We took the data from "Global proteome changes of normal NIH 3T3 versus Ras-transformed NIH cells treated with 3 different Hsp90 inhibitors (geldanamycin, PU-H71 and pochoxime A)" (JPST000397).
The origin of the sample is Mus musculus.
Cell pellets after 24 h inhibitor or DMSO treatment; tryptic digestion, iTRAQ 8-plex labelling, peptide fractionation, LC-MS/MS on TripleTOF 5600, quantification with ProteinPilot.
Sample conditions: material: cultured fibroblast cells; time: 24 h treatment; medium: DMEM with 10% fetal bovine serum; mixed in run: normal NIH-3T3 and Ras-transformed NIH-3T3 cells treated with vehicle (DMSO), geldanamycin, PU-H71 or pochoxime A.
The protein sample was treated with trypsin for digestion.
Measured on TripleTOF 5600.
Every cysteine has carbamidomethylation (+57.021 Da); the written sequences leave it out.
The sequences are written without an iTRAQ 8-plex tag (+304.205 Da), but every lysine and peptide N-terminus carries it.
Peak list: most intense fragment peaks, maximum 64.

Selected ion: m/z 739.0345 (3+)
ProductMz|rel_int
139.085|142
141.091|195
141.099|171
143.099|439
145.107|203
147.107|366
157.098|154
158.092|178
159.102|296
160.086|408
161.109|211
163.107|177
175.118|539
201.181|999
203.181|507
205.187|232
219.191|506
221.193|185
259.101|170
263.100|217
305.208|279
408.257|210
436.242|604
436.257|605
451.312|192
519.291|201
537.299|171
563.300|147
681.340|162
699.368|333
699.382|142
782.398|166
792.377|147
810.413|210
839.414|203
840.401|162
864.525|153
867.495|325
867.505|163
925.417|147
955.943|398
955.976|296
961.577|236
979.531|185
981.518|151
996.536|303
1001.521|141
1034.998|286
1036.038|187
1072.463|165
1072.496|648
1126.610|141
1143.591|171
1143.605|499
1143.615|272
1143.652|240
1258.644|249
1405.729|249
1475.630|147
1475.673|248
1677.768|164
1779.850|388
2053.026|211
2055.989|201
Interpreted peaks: 175.118 = y_1+; 867.505 = y_4+; 996.536 = y_5+; 1143.615 = y_6+; 1258.644 = y_7+; 1405.729 = y_8+; 1779.850 = y_12+; 436.257 = b_1+; 537.299 = b_2+; 1072.496 = b_7+; 158.092 = y_1-NH3+; 979.531 = y_5-NH3+; 563.300 = y_6-H2O++; 519.291 = b_2-H2O+; 792.377 = b_5-H2O+; 408.257 = a_1+
Proposed peptides:
  MTGSEFDFEEMKR, secure
Mods: only the fixed ones
Molecular formula: C82[13C]14H151N23[15N]2O30S2
Precursor error: -4.2 ppm
Explained intensity: 27%
Bonds covered: 8 of 12
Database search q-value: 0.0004
Organism: Mus musculus
Observed mass: 2214.082 Da
Order taken from the database: G3-E5, E10-K12